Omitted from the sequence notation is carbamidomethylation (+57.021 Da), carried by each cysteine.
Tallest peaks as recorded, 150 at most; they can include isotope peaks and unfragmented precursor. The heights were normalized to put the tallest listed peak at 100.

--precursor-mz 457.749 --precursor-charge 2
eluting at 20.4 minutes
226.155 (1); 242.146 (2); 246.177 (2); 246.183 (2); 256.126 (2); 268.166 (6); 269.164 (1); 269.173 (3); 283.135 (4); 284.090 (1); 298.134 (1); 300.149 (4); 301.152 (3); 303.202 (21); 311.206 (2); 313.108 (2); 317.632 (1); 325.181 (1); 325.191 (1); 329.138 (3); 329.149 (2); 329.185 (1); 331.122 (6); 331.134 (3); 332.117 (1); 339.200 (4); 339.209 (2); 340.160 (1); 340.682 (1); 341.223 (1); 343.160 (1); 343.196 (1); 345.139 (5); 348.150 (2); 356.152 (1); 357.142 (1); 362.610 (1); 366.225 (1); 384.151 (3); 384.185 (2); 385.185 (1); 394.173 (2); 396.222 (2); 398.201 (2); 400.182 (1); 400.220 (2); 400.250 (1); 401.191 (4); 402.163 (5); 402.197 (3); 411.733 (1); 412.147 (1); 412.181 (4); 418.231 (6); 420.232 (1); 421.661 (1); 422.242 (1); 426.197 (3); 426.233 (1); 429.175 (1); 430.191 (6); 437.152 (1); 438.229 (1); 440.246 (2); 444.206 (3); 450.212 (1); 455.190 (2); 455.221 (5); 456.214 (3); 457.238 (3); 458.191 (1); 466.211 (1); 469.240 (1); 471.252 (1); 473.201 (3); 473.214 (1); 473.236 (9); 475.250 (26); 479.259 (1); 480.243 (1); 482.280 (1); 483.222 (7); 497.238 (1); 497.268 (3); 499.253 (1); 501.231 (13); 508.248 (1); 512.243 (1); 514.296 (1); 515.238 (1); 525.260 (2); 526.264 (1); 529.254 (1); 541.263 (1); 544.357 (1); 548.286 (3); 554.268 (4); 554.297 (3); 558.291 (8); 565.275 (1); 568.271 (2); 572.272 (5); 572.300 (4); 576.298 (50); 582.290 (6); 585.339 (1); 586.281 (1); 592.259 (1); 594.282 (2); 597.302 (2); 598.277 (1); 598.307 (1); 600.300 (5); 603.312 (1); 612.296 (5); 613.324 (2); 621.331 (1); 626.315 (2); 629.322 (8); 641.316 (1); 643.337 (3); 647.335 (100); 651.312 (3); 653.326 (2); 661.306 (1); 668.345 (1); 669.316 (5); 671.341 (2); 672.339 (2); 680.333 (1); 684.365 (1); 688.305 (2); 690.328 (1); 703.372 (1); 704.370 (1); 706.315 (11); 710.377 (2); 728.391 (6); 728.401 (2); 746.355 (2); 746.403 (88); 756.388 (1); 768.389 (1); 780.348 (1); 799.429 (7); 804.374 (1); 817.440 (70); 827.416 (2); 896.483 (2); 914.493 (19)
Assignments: 246.18 y2 +VK | 303.20 y3 +G | 418.23 y4 +D | 475.25 y5 +G | 576.30 y6 +T | 647.34 y7 +A | 746.40 y8 +V | 817.44 y9 +A | 268.17 b3 +PAV | 339.20 b4 +A | 440.25 b5 +T | 497.27 b6 +G | 612.30 b7 +D | 669.32 b8 +G | 768.39 b9 +V | 400.22 y4-18 | 558.29 y6-18 | 629.32 y7-18 | 728.39 y8-18 | 799.43 y9-18 | 422.24 b5-18 | 479.26 b6-18 | 594.28 b7-18 | 651.31 b8-18 | 311.21 a4 | 914.49 parent | 331.12 internal TGDG | 343.20 internal AVAT | 345.14 internal ATGD
Call: PAVATGDGVK
How sure: confident
Close rivals: none in contention
PTMs: none | Theoretical neutral mass: 913.4869 Da | Bonds covered: 9 of 9 | Source protein: Outer membrane protein (CCNA_03609, A0A0H3CCM9) | Position in protein: 379-388 | Taxon: Caulobacter vibrioides | Peptide ends: one end was not made by the enzyme

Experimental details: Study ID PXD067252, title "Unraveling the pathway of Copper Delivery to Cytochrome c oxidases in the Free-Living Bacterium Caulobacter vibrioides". The sample originates from Caulobacter vibrioides NA1000. Experimental condition: strain: NA1000; material: whole cells. The peptides come from proteins digested with trypsin. MS used: timsTOF Pro.